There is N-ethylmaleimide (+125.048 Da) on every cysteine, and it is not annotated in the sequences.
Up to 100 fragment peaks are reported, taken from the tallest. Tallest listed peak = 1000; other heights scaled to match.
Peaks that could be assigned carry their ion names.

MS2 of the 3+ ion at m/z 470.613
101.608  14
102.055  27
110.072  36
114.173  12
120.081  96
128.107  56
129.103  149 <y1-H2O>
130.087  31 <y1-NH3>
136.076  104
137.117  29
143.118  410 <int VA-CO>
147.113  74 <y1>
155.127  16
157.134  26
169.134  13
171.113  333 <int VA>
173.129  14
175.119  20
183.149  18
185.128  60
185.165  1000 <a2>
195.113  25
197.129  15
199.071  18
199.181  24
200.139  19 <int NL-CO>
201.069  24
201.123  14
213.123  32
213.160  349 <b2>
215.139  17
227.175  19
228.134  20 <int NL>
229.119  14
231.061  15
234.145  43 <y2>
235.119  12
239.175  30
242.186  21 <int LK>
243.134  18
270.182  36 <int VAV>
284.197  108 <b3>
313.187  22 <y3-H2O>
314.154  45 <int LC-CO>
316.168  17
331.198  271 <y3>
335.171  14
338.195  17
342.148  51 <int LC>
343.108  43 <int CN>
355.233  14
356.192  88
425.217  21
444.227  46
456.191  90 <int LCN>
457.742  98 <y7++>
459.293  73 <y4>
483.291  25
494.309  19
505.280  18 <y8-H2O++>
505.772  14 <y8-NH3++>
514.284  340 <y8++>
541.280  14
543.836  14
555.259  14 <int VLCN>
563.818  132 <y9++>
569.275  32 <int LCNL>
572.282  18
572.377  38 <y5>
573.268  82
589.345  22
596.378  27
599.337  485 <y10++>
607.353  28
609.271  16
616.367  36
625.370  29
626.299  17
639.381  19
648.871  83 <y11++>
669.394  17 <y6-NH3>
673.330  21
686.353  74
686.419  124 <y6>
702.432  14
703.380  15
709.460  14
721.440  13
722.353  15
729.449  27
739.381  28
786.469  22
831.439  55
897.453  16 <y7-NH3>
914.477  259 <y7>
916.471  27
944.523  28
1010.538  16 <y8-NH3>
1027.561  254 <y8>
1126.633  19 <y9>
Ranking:
1) LVAVLCNLKPSK, probability 99%
Modifications: only the fixed ones
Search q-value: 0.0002
Species: Drosophila melanogaster
Neutral mass: 1408.817 Da
Residues the ladder does not order: none

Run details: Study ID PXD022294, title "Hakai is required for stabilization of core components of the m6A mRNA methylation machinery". Taxon: Drosophila melanogaster. Recorded for this sample: strain: S2R+; material: cells; silac mix: Hakai knockdown (heavy) vs lacZ control knockdown (light), forward. The digesting enzyme was trypsin. MS instrument: Q Exactive Plus | fragmentation: HCD.